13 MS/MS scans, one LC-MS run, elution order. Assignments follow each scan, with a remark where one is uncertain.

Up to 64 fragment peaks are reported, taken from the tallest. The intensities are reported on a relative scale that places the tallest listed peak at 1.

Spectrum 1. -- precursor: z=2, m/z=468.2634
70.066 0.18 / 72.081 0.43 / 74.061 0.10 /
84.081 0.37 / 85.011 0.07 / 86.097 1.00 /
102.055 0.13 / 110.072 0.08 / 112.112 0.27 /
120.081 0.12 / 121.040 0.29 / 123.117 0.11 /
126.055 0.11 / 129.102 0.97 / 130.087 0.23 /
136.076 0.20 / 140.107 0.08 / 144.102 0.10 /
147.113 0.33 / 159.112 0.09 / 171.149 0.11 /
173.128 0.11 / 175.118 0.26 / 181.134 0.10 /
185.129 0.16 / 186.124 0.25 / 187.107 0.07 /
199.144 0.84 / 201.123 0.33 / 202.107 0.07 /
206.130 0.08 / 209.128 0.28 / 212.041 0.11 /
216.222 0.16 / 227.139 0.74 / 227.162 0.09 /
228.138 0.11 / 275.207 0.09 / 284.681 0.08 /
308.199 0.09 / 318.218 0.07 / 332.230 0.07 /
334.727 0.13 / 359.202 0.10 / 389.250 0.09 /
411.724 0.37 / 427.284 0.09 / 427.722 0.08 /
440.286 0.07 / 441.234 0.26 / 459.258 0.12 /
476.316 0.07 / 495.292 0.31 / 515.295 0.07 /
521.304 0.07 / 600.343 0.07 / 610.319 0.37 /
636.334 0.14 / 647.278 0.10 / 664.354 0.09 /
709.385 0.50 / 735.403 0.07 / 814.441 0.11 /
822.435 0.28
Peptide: no peptide assigned

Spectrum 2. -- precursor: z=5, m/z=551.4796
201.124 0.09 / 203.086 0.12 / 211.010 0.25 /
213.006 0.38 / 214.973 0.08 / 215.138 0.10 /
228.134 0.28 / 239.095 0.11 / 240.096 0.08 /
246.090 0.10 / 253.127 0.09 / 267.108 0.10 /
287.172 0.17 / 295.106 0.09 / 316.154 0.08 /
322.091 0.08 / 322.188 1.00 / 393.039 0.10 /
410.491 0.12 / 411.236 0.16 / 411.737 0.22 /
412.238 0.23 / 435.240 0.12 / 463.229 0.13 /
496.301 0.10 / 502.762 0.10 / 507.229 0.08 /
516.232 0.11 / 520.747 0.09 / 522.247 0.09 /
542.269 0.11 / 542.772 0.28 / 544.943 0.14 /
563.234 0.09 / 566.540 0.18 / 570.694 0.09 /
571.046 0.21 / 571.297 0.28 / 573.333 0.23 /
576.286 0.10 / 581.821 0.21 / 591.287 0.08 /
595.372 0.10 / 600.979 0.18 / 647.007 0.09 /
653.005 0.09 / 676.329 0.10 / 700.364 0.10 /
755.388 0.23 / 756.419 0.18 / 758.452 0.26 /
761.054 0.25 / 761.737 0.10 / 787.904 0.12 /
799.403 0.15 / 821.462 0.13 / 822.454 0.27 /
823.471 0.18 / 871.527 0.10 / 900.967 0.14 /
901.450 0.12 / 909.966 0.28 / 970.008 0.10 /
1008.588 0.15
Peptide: GVAMNPVEHPFGGGNH[+15.9949]QHIGKPSTIR
Posterior probability: 30%
Other contenders: -
Ion assignments:
573.333,y5
287.172,y5++
758.452,y7
871.527,y8
1008.588,y9
787.904,y15++
909.966,y17++
761.054,y21+++
228.134,b3
900.967,y17-H2O++
901.450,y17-NH3++
463.229,internal PVEH

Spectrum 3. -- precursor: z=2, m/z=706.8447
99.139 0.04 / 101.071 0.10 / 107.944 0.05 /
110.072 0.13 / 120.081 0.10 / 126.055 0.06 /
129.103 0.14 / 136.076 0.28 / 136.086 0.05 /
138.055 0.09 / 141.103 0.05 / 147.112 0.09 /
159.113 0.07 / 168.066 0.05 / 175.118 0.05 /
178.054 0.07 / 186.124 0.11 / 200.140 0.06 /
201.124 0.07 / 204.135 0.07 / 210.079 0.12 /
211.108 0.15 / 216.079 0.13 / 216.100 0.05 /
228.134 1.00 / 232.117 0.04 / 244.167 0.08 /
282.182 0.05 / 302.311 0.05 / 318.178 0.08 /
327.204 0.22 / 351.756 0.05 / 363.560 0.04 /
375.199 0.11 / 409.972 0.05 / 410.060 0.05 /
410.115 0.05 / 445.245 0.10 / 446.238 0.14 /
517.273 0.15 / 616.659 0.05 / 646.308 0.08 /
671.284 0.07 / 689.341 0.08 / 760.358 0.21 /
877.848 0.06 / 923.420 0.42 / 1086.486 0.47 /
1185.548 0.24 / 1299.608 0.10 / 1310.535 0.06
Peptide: no reliable match

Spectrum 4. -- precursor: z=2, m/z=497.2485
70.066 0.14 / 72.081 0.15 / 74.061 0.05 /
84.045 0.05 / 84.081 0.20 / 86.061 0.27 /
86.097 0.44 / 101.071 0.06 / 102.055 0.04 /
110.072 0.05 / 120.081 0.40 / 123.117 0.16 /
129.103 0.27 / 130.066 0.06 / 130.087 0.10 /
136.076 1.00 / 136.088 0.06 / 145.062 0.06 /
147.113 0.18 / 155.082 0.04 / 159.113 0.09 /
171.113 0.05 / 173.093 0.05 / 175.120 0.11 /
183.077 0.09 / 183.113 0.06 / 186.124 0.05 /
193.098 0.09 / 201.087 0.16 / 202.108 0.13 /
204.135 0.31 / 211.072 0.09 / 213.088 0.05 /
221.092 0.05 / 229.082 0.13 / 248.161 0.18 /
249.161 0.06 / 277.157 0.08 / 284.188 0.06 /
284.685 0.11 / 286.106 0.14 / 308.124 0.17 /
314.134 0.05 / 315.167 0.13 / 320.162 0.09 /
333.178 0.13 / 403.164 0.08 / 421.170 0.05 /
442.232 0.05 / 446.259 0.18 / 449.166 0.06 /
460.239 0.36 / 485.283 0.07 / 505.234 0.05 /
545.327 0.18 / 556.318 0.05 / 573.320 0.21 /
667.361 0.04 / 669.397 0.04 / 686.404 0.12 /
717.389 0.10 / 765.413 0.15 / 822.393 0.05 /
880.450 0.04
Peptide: [+42.0106]-ADGYVLEGK
Posterior probability: 85%
Other contenders: -
Modifications: acetylation on the N-terminus | Chemical formula: C44H68N10O16 | Theoretical neutral mass: 992.4815 Da | Error: +1.0 ppm
Ion assignments:
147.113,y1
204.135,y2
333.178,y3
446.259,y4
545.327,y5
765.413,y7
880.450,y8
229.082,b2
286.106,b3
449.166,b4
129.103,y1-H2O
130.087,y1-NH3
186.124,y2-H2O
315.167,y3-H2O
211.072,b2-H2O
86.061,a1
201.087,a2
421.170,a4
193.098,internal GY-CO
221.092,internal GY
320.162,internal GYV
72.081,immonium V
84.045,immonium E-H2O
84.081,immonium K-NH3
86.097,immonium L/I
102.055,immonium E
136.076,immonium Y

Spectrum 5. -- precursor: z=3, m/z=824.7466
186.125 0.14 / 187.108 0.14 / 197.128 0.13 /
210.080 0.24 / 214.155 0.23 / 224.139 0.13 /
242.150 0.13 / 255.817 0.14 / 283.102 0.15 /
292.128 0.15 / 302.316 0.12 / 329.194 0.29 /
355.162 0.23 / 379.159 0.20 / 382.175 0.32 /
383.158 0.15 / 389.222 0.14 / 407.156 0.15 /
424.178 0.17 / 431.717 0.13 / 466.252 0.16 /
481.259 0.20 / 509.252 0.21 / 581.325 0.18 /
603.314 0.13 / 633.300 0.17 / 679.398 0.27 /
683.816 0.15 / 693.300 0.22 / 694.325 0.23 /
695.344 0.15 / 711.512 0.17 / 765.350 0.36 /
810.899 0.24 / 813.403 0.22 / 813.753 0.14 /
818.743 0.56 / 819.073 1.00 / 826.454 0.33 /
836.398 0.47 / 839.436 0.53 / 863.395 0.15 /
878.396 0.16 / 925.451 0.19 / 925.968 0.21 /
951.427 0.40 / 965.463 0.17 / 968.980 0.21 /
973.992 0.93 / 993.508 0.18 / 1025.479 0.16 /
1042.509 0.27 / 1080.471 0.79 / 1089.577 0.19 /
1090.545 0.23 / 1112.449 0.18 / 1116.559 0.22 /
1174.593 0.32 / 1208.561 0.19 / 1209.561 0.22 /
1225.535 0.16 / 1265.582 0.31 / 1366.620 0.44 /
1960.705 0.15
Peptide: none found

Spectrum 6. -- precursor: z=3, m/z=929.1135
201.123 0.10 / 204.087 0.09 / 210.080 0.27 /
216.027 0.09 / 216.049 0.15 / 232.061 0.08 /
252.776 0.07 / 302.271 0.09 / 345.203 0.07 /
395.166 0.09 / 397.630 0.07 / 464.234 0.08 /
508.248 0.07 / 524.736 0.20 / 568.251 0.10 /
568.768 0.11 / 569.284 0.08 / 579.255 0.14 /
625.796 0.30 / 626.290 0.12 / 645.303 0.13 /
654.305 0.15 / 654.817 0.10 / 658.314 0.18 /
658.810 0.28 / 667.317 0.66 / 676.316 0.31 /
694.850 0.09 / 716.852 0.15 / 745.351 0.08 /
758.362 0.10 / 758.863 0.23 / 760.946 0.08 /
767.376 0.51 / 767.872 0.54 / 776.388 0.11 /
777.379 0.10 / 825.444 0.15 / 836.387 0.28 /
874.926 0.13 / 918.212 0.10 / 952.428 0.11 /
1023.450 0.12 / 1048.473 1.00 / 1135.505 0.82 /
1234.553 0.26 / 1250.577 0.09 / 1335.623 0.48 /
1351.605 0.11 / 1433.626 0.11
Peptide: [+42.0106]-TNHIGHTGYLNTVTVSPDGSLC[+57.0215]ASGGK
Posterior probability: 30%
Other contenders: -
Ion assignments:
579.255,y6
836.387,y9
1048.473,y11
524.736,y11++
1135.505,y12
568.251,y12++
1234.553,y13
1335.623,y14
395.166,b3
508.248,b4
1023.450,b9
568.768,b10++
1250.577,b11
625.796,b11++
1351.605,b12
676.316,b12++
776.388,b14++
667.317,b12-H2O++
716.852,b13-H2O++
767.376,b14-H2O++
767.872,b14-NH3++
201.123,internal TV

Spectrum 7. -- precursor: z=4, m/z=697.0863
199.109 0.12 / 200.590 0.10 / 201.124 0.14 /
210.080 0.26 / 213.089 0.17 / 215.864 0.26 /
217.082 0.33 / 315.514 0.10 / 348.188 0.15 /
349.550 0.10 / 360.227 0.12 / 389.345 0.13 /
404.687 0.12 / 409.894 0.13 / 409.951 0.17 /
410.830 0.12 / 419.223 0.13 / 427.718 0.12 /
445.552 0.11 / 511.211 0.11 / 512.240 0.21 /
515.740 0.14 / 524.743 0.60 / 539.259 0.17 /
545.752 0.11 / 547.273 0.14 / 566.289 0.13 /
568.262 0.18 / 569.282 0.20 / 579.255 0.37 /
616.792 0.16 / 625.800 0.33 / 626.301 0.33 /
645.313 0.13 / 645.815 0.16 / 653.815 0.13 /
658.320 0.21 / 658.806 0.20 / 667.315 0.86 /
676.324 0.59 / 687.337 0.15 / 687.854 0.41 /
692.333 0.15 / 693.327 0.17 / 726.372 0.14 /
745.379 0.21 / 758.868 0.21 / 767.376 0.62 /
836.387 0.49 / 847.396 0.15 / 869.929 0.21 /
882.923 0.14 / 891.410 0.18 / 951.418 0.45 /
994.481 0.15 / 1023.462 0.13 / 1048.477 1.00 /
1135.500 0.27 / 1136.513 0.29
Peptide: no reliable match

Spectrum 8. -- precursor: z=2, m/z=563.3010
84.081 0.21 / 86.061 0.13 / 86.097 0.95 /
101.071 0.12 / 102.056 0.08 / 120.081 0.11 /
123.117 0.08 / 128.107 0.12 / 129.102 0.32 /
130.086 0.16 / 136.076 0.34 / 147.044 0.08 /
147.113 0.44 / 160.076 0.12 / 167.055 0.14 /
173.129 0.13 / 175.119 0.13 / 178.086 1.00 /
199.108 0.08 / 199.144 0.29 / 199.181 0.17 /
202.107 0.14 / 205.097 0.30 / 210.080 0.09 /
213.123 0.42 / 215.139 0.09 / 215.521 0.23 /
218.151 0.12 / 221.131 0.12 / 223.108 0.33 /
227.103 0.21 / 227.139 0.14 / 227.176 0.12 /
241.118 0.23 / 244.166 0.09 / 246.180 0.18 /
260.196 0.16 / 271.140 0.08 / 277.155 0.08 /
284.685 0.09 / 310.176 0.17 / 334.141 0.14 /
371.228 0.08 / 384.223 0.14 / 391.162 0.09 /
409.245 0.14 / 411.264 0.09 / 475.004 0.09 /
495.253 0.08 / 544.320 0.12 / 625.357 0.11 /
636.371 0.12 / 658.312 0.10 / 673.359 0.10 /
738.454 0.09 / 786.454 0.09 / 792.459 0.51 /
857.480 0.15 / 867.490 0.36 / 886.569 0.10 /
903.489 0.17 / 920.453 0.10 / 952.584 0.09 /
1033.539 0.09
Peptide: [+42.0106]-YQGVNLYVK
Posterior probability: 90%
Other contenders: -
Modifications: acetylation on the N-terminus | Chemical formula: C53H80N12O15 | Theoretical neutral mass: 1124.5866 Da | Error: +0.7 ppm
Ion assignments:
147.113,y1
246.180,y2
409.245,y3
636.371,y5
792.459,y7
334.141,b2
391.162,b3
129.102,y1-H2O
130.086,y1-NH3
310.176,y5-NH3++
903.489,y8-NH3
178.086,a1
271.140,internal GVN
384.223,internal GVNL
84.081,immonium K-NH3
86.097,immonium L/I
101.071,immonium Q
136.076,immonium Y

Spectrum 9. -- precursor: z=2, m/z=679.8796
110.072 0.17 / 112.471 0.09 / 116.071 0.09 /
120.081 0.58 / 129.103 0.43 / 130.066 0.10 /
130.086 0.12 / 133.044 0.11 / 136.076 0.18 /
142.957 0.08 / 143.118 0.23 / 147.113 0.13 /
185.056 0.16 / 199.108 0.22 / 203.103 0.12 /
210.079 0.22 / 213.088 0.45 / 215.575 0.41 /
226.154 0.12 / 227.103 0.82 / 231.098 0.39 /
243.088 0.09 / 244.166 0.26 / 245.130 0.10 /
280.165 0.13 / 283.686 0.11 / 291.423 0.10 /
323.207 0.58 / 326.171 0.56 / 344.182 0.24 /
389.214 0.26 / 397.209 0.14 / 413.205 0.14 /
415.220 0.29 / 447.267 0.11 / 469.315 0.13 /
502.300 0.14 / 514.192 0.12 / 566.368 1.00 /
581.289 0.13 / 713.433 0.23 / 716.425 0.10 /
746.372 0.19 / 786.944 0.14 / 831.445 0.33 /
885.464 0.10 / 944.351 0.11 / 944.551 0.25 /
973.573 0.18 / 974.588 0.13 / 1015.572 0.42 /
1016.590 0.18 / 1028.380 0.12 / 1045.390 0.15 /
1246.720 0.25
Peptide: [+42.0106]-TSIAIDTIINQK
Posterior probability: 80%
Other contenders: -
Ion assignments:
147.113,y1
389.214,y3
502.300,y4
716.425,y6
831.445,y7
944.551,y8
1015.572,y9
231.098,b2
344.182,b3
415.220,b4
129.103,y1-H2O
130.086,y1-NH3
213.088,b2-H2O
326.171,b3-H2O
397.209,b4-H2O
116.071,a1
203.103,a2

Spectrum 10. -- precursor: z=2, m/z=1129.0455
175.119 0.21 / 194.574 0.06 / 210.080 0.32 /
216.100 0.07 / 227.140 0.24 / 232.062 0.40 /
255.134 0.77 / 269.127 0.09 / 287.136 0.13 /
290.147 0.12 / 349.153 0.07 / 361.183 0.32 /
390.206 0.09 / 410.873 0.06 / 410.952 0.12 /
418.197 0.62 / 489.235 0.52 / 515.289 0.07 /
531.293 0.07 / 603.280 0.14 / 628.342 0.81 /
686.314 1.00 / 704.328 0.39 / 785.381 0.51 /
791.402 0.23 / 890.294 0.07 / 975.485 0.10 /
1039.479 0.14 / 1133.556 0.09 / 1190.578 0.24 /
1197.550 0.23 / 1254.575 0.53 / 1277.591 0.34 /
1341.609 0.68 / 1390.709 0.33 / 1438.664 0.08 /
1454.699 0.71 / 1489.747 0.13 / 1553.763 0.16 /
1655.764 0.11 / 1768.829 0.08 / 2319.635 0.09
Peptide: [+26.0157]-DLYANTVLSGGTTM[+15.9949]YPGIADR
Posterior probability: 45%
Other contenders: [+26.0157]-DLYANTVLSGGTTM[+15.9949]YPGLADR (45%)
Mass alone cannot separate the I and L versions.
Ion assignments (best match):
175.119,y1
290.147,y2
361.183,y3
531.293,y5
628.342,y6
791.402,y7
1039.479,y9
1197.550,y11
1254.575,y12
1341.609,y13
1454.699,y14
1553.763,y15
1768.829,y17
255.134,b2
418.197,b3
489.235,b4
603.280,b5
704.328,b6
975.485,y9-CH4SO
1133.556,y11-CH4SO
1190.578,y12-CH4SO
686.314,b6-H2O
785.381,b7-H2O
227.140,a2
390.206,a3
216.100,internal NT
269.127,internal ANT-H2O
287.136,internal ANT
349.153,internal YAN

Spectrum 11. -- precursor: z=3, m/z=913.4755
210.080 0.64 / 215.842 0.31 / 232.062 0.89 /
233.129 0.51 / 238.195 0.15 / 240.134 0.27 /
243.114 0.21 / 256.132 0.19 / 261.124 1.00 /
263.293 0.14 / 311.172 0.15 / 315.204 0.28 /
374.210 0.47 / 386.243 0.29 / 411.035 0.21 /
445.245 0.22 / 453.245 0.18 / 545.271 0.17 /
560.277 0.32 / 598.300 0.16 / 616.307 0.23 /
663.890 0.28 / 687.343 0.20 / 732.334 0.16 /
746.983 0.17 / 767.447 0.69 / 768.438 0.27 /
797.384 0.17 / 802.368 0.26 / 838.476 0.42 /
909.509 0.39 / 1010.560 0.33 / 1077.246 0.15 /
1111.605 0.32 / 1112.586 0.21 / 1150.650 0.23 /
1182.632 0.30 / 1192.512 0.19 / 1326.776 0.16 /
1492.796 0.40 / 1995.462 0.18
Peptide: [+42.0106]-AFLADPSAFAAAAPAAAATTAAPAAAAAPAK
Posterior probability: 40%
Other contenders: -
Ion assignments:
315.204,y3
386.243,y4
767.447,y9
838.476,y10
909.509,y11
1010.560,y12
1111.605,y13
1182.632,y14
1492.796,y18
261.124,b2
374.210,b3
445.245,b4
560.277,b5
243.114,b2-H2O
797.384,b8-H2O
233.129,a2
240.134,internal AAP
256.132,internal PSA
311.172,internal AAAP
453.245,internal PAAAAA
545.271,internal PSAFAA

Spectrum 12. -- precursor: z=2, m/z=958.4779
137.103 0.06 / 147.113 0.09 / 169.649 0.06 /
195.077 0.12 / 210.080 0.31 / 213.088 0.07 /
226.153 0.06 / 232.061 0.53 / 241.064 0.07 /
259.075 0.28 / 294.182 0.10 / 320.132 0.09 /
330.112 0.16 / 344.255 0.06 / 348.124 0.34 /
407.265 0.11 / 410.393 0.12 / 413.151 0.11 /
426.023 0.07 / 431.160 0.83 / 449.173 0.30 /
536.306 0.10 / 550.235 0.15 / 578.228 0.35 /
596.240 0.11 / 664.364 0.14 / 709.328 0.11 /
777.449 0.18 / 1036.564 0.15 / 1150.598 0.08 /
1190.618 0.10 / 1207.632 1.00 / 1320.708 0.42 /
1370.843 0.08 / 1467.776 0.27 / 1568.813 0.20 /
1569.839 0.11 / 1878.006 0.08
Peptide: [+26.0157]-M[+15.9949]SSTFIGNSTAIQELFK
Posterior probability: 90%
Other contenders: -
Modifications: an acetaldehyde adduct on the N-terminus and oxidation on M1 | Theoretical neutral mass: 1914.9397 Da | Error: +0.8 ppm
Ion assignments:
147.113,y1
294.182,y2
407.265,y3
536.306,y4
664.364,y5
777.449,y6
1036.564,y9
1150.598,y10
1207.632,y11
1320.708,y12
1467.776,y13
1568.813,y14
348.124,b3
449.173,b4
596.240,b5
709.328,b6
1190.618,y11-NH3
330.112,b3-H2O
431.160,b4-H2O
578.228,b5-H2O
320.132,a3

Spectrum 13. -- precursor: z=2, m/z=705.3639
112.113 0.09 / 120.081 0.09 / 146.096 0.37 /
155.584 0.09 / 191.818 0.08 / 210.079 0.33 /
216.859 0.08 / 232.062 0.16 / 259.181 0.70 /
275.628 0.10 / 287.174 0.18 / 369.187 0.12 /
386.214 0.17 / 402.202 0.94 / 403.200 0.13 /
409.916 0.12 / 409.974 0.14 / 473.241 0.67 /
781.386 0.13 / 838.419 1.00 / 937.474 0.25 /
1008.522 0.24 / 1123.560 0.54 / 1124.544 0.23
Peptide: [+26.0157]-IFDAVGFTFPNR
Posterior probability: 85%
Other contenders: -
Modifications: an acetaldehyde adduct on the N-terminus | Theoretical neutral mass: 1408.7139 Da | Error: -0.5 ppm
Ion assignments:
386.214,y3
838.419,y7
1008.522,y9
1123.560,y10
287.174,b2
402.202,b3
473.241,b4
369.187,y3-NH3
112.113,a1
259.181,a2
120.081,immonium F

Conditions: Taxon: Mus musculus. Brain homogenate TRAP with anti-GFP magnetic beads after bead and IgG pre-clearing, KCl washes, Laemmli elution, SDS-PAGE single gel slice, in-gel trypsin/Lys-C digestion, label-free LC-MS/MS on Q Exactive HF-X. Protein cleavage by trypsin. How were the ions fragmented? By HCD.